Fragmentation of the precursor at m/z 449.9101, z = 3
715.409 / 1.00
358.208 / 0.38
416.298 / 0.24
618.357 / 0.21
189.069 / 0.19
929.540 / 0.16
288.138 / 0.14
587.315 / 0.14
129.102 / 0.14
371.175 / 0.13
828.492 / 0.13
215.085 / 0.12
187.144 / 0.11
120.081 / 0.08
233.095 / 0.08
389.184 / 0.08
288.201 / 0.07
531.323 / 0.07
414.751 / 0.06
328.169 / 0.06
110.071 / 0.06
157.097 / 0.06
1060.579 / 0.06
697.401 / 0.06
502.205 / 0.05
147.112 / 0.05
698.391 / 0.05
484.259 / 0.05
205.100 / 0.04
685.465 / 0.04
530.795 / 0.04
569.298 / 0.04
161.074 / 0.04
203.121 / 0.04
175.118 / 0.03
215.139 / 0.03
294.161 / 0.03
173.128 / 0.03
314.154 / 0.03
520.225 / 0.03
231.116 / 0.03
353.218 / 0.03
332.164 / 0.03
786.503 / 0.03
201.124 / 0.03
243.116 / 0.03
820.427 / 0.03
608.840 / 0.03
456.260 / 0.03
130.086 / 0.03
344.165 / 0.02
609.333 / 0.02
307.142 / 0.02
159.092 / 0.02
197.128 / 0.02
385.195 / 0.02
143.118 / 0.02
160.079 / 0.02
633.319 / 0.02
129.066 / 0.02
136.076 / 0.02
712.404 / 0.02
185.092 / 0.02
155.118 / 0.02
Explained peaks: 129.102 is y1-H2O, 130.086 is y1-NH3, 147.112 is y1, 157.097 is GV internal, 161.074 is a2, 185.092 is PS internal, 187.144 is TL-CO internal, 189.069 is b2, 197.128 is TL-H2O internal, 203.121 is VM-CO internal, 205.100 is MT-CO internal, 215.085 is MT-H2O internal, 215.139 is TL internal, 231.116 is VM internal, 233.095 is MT internal, 288.138 is b3, 314.154 is VMT-H2O internal, 332.164 is VMT internal, 358.208 is y6++, 389.184 is GVMT internal, 414.751 is y7++, 416.298 is y3, 520.225 is b5, 530.795 is y9++, 531.323 is y4, 608.840 is y11++, 618.357 is y5, 697.401 is y6-H2O, 715.409 is y6, 828.492 is y7, 929.540 is y8, 1060.579 is y9
Suggested sequence: MGVMTLPSDLRK
Estimated confidence: 0.99
Molecular formula: C57H102N16O17S2
Monoisotopic mass: 1346.7050 Da
Order not shown by the fragments: L10-R11

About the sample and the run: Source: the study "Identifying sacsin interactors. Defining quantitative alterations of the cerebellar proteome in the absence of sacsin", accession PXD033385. The study covers Homo sapiens and Mus musculus. Experimental condition: strain: C57BL/6; material: cerebellum; genotype: wild type; extract: whole tissue lysate (8 M urea); method: Orbitrap Exploris 480. The digestion used trypsin. The data were collected using HCD fragmentation.